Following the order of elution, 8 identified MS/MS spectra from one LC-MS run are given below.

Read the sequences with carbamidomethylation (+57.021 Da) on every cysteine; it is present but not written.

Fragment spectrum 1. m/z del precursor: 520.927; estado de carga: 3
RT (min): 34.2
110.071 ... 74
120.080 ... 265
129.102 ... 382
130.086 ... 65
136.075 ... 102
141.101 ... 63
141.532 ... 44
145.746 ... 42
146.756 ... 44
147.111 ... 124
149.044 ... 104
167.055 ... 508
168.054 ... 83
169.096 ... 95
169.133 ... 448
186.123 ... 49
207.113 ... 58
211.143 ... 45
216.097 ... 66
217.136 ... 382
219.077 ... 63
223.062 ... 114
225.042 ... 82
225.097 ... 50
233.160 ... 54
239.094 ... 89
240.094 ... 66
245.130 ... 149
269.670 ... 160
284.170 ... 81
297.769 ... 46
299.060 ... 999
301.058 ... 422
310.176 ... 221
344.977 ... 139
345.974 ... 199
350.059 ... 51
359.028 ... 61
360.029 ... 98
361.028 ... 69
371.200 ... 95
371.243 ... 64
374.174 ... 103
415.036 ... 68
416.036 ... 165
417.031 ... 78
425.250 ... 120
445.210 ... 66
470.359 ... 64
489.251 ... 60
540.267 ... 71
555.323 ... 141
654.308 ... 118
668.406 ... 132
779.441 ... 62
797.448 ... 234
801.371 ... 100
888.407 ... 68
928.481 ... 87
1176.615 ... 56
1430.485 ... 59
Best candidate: IKNVM[+15.9949]ASFNTEYK (90%)
Modified residues: oxidation on M5
Calculated mass: 1559.7654 Da
Cleavages seen: 6 of 12
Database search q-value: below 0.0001
Measured neutral mass: 1559.759 Da
Order not shown by the fragments: I1-A6, T10-E11
What each peak is: y1 at 147.111; y2 at 310.176; y4 at 540.267; y5 at 654.308; y6 at 801.371; y7 at 888.407; y1-H2O at 129.102; y1-NH3 at 130.086; imm F at 120.080; imm Y at 136.075
Apparently also in the isolation window: LMEIALSHK [z=2] - b2 at 245.130; y2 at 284.170; y3 at 371.200; b3 at 374.174; y5 at 555.323; y6 at 668.406; y7 at 797.448

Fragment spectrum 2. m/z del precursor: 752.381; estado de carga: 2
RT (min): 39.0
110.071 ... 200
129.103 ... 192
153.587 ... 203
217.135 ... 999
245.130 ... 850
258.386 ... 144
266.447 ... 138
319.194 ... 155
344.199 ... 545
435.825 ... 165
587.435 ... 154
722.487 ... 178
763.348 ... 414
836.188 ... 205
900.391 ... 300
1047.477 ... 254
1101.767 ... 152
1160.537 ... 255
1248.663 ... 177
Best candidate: MIVLFHSNNETAK (90%)
Modified residues: none
Calculated mass: 1502.7551 Da
Cleavages seen: 5 of 12
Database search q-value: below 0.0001
Measured neutral mass: 1502.747 Da
Order not shown by the fragments: M1-I2, F5-H6, S7-E10, T11-K13
What each peak is: y3 at 319.194; y7 at 763.348; y9 at 1047.477; b2 at 245.130; b3 at 344.199; y1-H2O at 129.103; a2 at 217.135; imm H at 110.071

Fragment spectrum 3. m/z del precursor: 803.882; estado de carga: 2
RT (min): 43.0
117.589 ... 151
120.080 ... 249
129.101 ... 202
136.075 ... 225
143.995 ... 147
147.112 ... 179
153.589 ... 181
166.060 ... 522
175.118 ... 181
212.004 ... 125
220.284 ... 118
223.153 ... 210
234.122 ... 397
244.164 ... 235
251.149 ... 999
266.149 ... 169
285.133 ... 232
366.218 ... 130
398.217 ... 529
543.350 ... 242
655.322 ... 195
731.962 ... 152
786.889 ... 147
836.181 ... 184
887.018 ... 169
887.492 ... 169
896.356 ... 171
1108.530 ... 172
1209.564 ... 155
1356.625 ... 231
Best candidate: IHFTIVCASSSCPK (90%)
Modified residues: only the fixed ones
Calculated mass: 1605.7643 Da
Cleavages seen: 5 of 13
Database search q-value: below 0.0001
Measured neutral mass: 1605.749 Da
Order not shown by the fragments: I1-H2, T4-V6, C7-C12
What each peak is: y1 at 147.112; y2 at 244.164; y8 at 896.356; y11 at 1209.564; y12 at 1356.625; b2 at 251.149; b3 at 398.217; y1-H2O at 129.101; a2 at 223.153; int HF at 285.133; imm F at 120.080

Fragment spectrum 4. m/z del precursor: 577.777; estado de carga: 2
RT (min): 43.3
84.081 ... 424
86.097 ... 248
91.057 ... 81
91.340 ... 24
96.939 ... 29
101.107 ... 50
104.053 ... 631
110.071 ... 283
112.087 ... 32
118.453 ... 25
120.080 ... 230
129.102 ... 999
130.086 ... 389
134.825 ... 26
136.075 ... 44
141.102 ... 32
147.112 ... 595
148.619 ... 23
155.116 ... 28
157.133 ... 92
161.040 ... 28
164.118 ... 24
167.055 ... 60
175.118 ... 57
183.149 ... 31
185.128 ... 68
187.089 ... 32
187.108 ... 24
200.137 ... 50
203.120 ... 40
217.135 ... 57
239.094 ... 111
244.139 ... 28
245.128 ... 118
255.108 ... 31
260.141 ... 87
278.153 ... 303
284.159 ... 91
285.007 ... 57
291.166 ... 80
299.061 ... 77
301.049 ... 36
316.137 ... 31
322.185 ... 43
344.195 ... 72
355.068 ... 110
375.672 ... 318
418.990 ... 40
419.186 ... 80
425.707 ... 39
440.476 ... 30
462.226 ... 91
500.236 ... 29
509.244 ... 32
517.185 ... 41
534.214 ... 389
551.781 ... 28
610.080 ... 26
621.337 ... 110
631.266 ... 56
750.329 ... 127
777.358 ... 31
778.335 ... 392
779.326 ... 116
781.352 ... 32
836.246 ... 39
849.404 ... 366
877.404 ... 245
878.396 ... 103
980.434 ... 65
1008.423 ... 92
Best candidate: MMRDPFVMK (99%)
Modified residues: none
Calculated mass: 1153.5446 Da
Cleavages seen: 6 of 8
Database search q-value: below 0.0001
Measured neutral mass: 1153.539 Da
Order not shown by the fragments: M1-R3
What each peak is: y1 at 147.112; y2 at 278.153; y5 at 621.337; b3 at 419.186; b4 at 534.214; b5 at 631.266; b5^2+ at 316.137; b6 at 778.335; b7 at 877.404; y1-H2O at 129.102; y1-NH3 at 130.086; y2-H2O at 260.141; b4-NH3 at 517.185; a7 at 849.404; int PFV at 344.195; imm K-NH3 at 84.081; imm K at 101.107; imm M at 104.053; imm R-NH3 at 112.087; imm F at 120.080

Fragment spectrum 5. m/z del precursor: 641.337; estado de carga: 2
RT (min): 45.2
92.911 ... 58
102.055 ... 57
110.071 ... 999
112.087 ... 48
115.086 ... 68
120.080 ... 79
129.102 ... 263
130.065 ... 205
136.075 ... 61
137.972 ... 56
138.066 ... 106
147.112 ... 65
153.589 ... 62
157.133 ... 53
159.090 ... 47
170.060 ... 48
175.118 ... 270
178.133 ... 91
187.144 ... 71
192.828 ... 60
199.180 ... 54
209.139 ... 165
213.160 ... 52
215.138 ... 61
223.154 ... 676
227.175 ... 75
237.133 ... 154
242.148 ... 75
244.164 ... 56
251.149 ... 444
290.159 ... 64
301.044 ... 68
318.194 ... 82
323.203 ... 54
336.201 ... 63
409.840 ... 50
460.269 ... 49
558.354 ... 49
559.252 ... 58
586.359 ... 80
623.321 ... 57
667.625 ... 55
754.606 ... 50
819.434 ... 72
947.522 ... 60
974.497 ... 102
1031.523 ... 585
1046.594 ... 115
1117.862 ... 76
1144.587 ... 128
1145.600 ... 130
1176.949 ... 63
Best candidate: HLGCEVLQGLR (90%)
Modified residues: only the fixed ones
Calculated mass: 1280.6659 Da
Cleavages seen: 4 of 10
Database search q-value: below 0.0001
Measured neutral mass: 1280.659 Da
Order not shown by the fragments: H1-L2, C4-V6, L7-L10
What each peak is: y1 at 175.118; y5 at 586.359; y8 at 974.497; y9 at 1031.523; b2 at 251.149; b3-H2O at 290.159; a2 at 223.154; int VL at 213.160; int LQ at 242.148; imm E at 102.055; imm H at 110.071; imm R-NH3 at 112.087

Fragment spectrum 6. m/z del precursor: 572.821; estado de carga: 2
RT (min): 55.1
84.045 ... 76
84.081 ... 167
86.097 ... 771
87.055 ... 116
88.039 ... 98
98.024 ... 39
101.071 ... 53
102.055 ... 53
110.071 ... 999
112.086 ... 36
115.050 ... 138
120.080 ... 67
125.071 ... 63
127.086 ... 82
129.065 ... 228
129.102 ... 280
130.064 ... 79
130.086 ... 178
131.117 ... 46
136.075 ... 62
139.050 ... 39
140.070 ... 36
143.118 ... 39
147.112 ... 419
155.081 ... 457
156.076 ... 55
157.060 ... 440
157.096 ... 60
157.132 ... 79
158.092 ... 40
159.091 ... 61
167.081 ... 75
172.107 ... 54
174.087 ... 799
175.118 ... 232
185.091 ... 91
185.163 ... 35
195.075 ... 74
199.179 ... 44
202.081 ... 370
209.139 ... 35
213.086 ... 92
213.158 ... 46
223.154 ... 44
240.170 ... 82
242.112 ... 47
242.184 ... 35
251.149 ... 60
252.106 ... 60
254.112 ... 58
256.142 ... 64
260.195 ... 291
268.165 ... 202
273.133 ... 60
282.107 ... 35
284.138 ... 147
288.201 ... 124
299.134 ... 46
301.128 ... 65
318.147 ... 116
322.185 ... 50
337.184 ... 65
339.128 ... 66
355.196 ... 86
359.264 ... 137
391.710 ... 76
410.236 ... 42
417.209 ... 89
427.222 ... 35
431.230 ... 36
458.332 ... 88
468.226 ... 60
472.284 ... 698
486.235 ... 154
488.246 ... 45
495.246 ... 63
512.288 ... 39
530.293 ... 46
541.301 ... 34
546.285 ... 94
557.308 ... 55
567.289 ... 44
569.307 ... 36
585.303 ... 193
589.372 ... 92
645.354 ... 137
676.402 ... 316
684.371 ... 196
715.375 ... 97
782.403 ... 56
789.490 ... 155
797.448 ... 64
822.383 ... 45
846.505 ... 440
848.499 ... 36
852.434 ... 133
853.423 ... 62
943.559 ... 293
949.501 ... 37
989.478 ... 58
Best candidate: NSPGLSMVVLK (99%)
Modified residues: none
Calculated mass: 1143.6322 Da
Cleavages seen: 9 of 10
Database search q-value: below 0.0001
Measured neutral mass: 1143.627 Da
Order not shown by the fragments: N1-S2
What each peak is: y1 at 147.112; y2 at 260.195; y3 at 359.264; y4 at 458.332; y5 at 589.372; y6 at 676.402; y7 at 789.490; y8 at 846.505; y9 at 943.559; y9^2+ at 472.284; b2 at 202.081; b3 at 299.134; y1-H2O at 129.102; y1-NH3 at 130.086; y2-H2O at 242.184; b3-NH3 at 282.107; b4-NH3 at 339.128; a1 at 87.055; a2 at 174.087; int SPG at 242.112; int PGL at 268.165; int SMV at 318.147; int SPGL at 355.196; int LSMV at 431.230; int PGLSM at 486.235; int PGLSMV at 585.303; imm K-NH3 at 84.081; imm L/I at 86.097
Apparently also in the isolation window: ALHNWAELHVEELR [z=3] - y1 at 175.118; y2 at 288.201; b3 at 322.185; y4 at 546.285; y5 at 645.354; b7 at 822.383

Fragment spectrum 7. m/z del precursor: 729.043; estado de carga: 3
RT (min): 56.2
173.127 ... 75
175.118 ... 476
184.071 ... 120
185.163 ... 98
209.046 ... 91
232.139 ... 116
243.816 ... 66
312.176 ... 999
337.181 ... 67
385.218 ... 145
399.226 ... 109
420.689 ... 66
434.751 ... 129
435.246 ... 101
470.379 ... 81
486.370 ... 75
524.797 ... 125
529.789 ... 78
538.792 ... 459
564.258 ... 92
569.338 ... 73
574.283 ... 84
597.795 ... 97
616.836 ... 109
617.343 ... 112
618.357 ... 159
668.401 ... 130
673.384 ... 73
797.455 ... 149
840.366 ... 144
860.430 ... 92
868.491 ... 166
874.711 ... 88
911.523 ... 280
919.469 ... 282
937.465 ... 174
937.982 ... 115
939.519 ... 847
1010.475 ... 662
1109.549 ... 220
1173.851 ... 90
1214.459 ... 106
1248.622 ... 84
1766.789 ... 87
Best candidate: RLDLAVEAAHVGIFEHDHR (99%)
Modified residues: none
Calculated mass: 2184.1188 Da
Cleavages seen: 13 of 18
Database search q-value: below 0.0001
Measured neutral mass: 2184.107 Da
Order not shown by the fragments: R1-D3, L4-A5, F14-E15, H16-D17
What each peak is: y1 at 175.118; y2 at 312.176; y4 at 564.258; y6 at 840.366; y6^2+ at 420.689; y8 at 1010.475; y9 at 1109.549; b3 at 385.218; b5 at 569.338; b6 at 668.401; b7 at 797.455; b7^2+ at 399.226; b8 at 868.491; b8^2+ at 434.751; b9 at 939.519; b10^2+ at 538.792; b12^2+ at 616.836; b13^2+ at 673.384; b17^2+ at 937.465; b10-H2O^2+ at 529.789; a9 at 911.523; b12^2+ iso1 at 617.343

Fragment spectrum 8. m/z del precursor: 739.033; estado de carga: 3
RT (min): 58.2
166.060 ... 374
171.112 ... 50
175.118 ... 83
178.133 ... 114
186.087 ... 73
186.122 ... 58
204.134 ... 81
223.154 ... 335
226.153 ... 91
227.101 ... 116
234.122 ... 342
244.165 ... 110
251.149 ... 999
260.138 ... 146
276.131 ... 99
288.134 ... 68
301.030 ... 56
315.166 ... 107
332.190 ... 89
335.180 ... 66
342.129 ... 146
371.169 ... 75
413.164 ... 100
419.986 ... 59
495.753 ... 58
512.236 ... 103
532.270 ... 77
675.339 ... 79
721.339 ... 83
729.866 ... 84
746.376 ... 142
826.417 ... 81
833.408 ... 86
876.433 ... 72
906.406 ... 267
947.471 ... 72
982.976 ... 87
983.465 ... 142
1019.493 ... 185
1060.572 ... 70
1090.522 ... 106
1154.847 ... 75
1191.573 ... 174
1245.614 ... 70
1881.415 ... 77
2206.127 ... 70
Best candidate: LHPEDAVAHANLACALAEQGK (90%)
Modified residues: only the fixed ones
Calculated mass: 2214.0852 Da
Cleavages seen: 8 of 20
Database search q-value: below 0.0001
Measured neutral mass: 2214.077 Da
Order not shown by the fragments: L1-H2, P3-A8, A10-L12, C14-L16, A17-E18, G20-K21
What each peak is: y2 at 204.134; y3 at 332.190; y5 at 532.270; y8 at 876.433; y9 at 947.471; y12 at 1245.614; y19^2+ at 982.976; b2 at 251.149; b8 at 833.408; y2-H2O at 186.122; y3-NH3 at 315.166; a2 at 223.154; int PED at 342.129; int PEDA at 413.164; int PEDAV at 512.236

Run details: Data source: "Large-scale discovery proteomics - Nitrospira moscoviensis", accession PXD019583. Sample origin: Nitrospira moscoviensis. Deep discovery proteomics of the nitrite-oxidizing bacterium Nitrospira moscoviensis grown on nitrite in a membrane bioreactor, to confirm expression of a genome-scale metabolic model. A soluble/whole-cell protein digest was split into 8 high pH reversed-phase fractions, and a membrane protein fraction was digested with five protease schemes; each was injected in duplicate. The sample: run type: fraction series; strain: M-1; genome: NZ_CP011801.1; material: cells; medium: NOB mineral salts medium with nitrite; setting: membrane bioreactor, steady state; extract: soluble protein fraction, high pH reversed-phase fractionated; fraction: high pH fraction 6. The peptides come from proteins digested with trypsin. The peptides were measured on Q Exactive.